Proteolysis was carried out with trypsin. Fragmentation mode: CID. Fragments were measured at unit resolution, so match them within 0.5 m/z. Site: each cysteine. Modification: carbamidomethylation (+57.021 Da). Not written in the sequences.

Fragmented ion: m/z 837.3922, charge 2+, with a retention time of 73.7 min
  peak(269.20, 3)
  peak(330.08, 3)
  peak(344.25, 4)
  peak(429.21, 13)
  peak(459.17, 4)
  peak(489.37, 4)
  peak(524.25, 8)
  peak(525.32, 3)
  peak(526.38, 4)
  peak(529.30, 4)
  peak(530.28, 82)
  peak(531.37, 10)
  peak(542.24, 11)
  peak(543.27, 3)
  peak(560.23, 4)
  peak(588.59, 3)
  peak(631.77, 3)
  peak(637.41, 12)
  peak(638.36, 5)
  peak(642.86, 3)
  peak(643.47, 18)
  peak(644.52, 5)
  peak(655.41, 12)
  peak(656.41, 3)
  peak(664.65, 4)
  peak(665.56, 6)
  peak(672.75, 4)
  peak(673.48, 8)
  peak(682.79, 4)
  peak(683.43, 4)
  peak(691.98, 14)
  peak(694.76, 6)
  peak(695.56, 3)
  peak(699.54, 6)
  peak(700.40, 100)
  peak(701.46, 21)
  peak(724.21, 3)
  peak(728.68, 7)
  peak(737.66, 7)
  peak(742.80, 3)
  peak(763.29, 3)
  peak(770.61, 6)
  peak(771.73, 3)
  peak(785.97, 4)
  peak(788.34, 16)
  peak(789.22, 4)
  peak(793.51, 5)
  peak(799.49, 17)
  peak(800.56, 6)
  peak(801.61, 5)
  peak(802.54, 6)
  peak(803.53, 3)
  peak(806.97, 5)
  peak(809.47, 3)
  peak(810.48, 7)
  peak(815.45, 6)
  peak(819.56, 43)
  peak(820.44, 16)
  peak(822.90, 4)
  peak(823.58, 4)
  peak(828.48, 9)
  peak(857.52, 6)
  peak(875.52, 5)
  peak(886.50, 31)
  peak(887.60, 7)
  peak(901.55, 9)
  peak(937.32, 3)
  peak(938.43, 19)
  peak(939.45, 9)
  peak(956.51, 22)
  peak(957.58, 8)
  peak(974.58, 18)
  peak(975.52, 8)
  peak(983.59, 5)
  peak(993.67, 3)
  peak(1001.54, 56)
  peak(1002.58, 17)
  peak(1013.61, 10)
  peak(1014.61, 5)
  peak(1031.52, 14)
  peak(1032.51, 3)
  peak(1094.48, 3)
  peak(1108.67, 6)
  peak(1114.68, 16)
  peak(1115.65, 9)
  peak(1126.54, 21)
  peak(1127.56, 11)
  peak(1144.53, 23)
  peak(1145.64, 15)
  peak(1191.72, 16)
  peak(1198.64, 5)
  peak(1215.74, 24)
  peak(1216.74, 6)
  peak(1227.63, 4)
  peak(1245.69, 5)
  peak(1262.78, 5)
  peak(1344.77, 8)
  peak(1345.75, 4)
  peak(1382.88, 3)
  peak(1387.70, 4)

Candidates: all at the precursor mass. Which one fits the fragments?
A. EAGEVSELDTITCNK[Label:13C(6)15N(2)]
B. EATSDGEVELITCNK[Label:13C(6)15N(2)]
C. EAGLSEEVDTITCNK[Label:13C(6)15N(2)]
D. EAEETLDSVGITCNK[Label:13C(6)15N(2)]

Choice D (EAEETLDSVGITCNK[Label:13C(6)15N(2)]).

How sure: confident, 99%
Annotation: 700.40 y6+ | 530.28 y4+ | 1001.54 y9+ | 886.50 y8+ | 1215.74 y11+ | 1144.53 b11+ | 956.51 b9-H2O+ | 701.46 y6+ iso1 | 1126.54 b11-H2O+ | 643.47 y5+ | 974.58 b9+ | 799.49 y7+ | 1002.58 y9+ iso1 | 1114.68 y10+ | 788.34 b7+ | 1145.64 b11+ iso1 | 1031.52 b10+ | 429.21 y3+ | 655.41 b6-H2O+ | 542.24 b5-H2O+ | 1127.56 b11-H2O+ iso1 | 531.37 y4+ iso1 | 1115.65 y10+ iso1 | 828.48 prec-H2O++ | 957.58 b9-H2O+ iso1 | 1344.77 y12+ | 975.52 b9+ iso1 | 887.60 y8+ iso1 | 800.56 y7+ iso1 | 1216.74 y11+ iso1 | 983.59 y9-H2O+ | 1198.64 y11-NH3+ | 644.52 y5+ iso1 | 1245.69 b12+ | 875.52 b8+ | 1387.70 b13-H2O+ | 560.23 b5+ | 1227.63 b12-H2O+ | 1345.75 y12+ iso1 | 789.22 b7+ iso1 | 683.43 y6-NH3+ | 459.17 b4+ | 1032.51 b10+ iso1 | 656.41 b6-H2O+ iso1 | 269.20 y2+